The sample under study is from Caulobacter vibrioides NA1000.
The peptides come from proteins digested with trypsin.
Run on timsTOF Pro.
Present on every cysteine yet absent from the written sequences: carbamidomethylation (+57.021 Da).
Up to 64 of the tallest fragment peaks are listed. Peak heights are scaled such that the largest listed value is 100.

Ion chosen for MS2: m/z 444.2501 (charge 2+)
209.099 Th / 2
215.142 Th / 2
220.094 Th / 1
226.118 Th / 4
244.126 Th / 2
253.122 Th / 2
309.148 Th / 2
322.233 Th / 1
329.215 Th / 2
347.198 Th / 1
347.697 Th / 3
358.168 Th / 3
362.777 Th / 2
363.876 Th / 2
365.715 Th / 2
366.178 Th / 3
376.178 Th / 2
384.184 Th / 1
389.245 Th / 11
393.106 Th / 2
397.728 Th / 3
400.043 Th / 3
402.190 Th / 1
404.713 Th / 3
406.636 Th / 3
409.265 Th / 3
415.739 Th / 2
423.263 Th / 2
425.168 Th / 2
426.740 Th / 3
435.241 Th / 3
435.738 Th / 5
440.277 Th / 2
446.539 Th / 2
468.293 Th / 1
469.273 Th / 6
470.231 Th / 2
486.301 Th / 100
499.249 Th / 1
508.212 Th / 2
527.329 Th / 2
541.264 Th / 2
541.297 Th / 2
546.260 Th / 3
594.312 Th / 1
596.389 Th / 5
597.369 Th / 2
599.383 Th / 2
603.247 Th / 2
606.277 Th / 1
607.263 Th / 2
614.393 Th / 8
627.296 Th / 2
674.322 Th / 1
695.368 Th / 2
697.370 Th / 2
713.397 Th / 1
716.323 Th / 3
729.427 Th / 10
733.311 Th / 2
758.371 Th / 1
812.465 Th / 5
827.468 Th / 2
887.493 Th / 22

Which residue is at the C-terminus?
Arginine, written R.

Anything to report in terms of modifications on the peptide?
No reportable modification.

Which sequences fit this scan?
* GTDKPLTR 0.99

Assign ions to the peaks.
ion	m/z
y3	389.245
y4	486.301
y5	614.393
y6	729.427
y7++	415.739
b4	402.190
b5	499.249
y4-H2O	468.293
y4-NH3	469.273
y5-H2O	596.389
y5-NH3	597.369
y7-H2O	812.465
b4-H2O	384.184
b6-H2O	594.312
b7-H2O	695.368
p-H2O++	435.241
p-NH3++	435.738
p	887.493
internal-DK	244.126

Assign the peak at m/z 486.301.
The peak at m/z 486.301 is y4: the last 4 residues (PLTR), charge 1+.